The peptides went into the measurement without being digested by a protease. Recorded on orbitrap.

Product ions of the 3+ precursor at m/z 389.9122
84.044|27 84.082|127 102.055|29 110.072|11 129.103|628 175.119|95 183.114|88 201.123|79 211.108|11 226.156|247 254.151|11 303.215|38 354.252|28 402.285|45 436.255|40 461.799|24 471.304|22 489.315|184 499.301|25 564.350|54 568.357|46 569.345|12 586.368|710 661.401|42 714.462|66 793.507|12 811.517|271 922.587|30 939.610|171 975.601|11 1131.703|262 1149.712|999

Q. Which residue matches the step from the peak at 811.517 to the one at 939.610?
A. They sit 128.093 apart, and that matches lysine (K) (residue mass 128.095).

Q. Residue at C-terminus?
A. R = arginine.

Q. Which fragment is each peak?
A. 84.044 = imm(E-18) | 84.082 = imm(K-17) | 102.055 = a1 | 175.119 = y1 | 201.123 = a2 | 211.108 = b2-18 | 226.156 = KP internal | 303.215 = y2 | 354.252 = KPK internal | 402.285 = y3 | 436.255 = b4-18 | 461.799 = y8-17(2+) | 471.304 = y4-18 | 489.315 = y4 | 564.350 = b5-18 | 568.357 = y5-18 | 569.345 = y5-17 | 586.368 = y5 | 661.401 = b6-18 | 714.462 = y6 | 793.507 = y7-18 | 811.517 = y7 | 922.587 = y8-17 | 939.610 = y8 | 975.601 = b9-18

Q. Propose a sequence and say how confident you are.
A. EVKPKPSVKR
Probability: 99%

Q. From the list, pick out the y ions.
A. y1, y2, y3, y4, y5, y6, y7 and y8.